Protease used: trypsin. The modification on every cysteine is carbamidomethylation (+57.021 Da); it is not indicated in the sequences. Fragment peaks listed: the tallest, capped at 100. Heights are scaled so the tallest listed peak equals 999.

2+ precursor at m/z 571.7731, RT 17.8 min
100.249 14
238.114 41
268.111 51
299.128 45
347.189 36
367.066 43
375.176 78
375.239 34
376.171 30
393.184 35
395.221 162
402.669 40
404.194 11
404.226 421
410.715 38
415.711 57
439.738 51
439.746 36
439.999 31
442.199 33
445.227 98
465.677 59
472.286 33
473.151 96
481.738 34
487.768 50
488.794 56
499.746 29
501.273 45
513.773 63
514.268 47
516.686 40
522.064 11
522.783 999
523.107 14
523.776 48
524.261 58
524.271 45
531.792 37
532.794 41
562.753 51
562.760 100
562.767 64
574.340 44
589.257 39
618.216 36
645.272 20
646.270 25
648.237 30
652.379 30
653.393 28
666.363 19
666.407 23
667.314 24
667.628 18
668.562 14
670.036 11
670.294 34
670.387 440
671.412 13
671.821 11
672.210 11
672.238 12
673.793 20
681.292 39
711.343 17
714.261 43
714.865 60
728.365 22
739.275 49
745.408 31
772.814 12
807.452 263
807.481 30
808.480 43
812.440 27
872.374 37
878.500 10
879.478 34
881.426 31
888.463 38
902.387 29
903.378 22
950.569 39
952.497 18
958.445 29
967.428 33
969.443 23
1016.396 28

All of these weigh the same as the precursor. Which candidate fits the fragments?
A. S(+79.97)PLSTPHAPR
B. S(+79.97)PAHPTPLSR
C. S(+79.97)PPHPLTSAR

S(+79.97)PAHPTPLSR, candidate B.

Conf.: 99%
Peak identities: 522.783: parent-H3PO4++; 670.387: y6+; 404.226: y7++; 807.452: y7+; 395.221: y7-H2O++; 473.151: b4+; 375.176: b4-H3PO4+; 562.767: parent-H2O++; 439.746: y8++; 375.239: y3+; 472.286: y4+; 652.379: y6-H2O+; 878.500: y8+